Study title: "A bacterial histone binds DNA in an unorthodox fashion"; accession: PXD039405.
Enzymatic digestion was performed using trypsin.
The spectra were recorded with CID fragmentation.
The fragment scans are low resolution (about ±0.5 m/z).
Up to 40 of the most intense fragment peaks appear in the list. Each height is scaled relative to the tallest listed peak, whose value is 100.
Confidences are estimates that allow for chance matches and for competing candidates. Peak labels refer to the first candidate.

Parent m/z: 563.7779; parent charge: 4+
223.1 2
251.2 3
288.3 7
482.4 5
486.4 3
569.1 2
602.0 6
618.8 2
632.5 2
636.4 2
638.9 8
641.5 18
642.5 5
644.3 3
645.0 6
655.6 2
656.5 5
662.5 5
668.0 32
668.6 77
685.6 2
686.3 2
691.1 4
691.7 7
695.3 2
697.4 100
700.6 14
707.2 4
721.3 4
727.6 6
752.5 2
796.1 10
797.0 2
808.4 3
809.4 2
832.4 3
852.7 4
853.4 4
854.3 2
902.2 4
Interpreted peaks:
| m/z | ion |
|---|---|
| 853.4 | y7 |
| 641.5 | y10++ +YHQ |
| 727.6 | y12++ +GD |
| 796.1 | y13++ +H |
| 852.7 | y14++ +L |
| 902.2 | y15++ +V |
| 668.0 | y17+++ +AQ |
| 697.4 | y18+++ +S |
| 251.2 | b2 +YS |
| 662.5 | b6 |
| 636.4 | b11++ |
| 700.6 | b12++ +Q |
| 223.1 | a2 |
| 854.3 | y7 isotope |
Top hit: YSAQVLHGDYHQGNLFFQK, probability 99%
Chemical formula: C104H146N28O29 | Calculated mass: 2251.0811 Da | Precursor error: +0.6 ppm | Matched intensity: 55% | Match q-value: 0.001 | Protein match: Homoserine kinase (thrB, Q6MLG6) | Species: Bdellovibrio bacteriovorus | Neutral mass: 2251.082 Da